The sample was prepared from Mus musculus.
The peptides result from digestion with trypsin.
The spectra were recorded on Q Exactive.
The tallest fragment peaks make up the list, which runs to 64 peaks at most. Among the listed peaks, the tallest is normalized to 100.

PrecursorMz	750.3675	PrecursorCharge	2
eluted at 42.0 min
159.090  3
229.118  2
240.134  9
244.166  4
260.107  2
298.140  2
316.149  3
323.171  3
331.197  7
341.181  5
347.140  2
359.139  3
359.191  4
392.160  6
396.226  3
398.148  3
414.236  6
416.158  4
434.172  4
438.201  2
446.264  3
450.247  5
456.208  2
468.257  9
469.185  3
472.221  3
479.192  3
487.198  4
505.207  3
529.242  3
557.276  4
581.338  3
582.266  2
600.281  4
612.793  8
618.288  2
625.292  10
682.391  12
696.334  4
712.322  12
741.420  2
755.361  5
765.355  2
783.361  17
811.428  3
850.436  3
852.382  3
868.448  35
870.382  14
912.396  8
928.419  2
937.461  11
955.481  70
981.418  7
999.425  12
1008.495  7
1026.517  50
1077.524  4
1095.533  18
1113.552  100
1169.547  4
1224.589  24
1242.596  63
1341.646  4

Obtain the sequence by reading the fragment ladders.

The precursor at m/z 750.3675 with charge 2+ has a neutral mass of 1498.720 Da.

Beginning at water plus a proton (19.018), read the y ions from the C-terminus:
y2 244.166: +225.148 = a gap that fits K + P (order open)
y3 331.197: +87.031 = S
y4 468.257: +137.060 = H
y5 581.338: +113.081 = L/I
y6 682.391: +101.053 = T
y7 811.428: +129.037 = E
y8 868.448: +57.020 = G
y9 955.481: +87.033 = S
y10 1026.517: +71.036 = A
y11 1113.552: +87.035 = S
y12 1242.596: +129.044 = E
y13 1341.646: +99.050 = V
Difference between MH+ and the last y ion: 158.08 = a gap that fits A + S, or G + T (order open)

So far the sequence reads [158.08 Da]VESASGETLHS[225.148 Da], with masses in place of the unread parts. L stands for leucine or isoleucine, which have the same mass.

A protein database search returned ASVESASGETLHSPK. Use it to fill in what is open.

158.08: AS, 158.069 by calculation
225.148: PK, 225.148 by calculation
The whole peptide comes to 1498.726 Da, against 1498.720 measured.

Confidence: firm, 99%
Fragment matches: y2+ (244.166), y3+ (331.197), y4+ (468.257), y5+ (581.338), y6+ (682.391), y7+ (811.428), y8+ (868.448), y9+ (955.481), y10+ (1026.517), y11+ (1113.552), y11++ (557.276), y12+ (1242.596), y13+ (1341.646), b12+ (1169.547), y4-H2O+ (450.247), y8-H2O+ (850.436), y9-H2O+ (937.461), y10-H2O+ (1008.495), y11-H2O+ (1095.533), y12-H2O+ (1224.589), y12-H2O++ (612.793), b3-H2O+ (240.134), b5-H2O+ (456.208), internal-VE (229.118), internal-SVE-H2O (298.140), internal-SVE (316.149)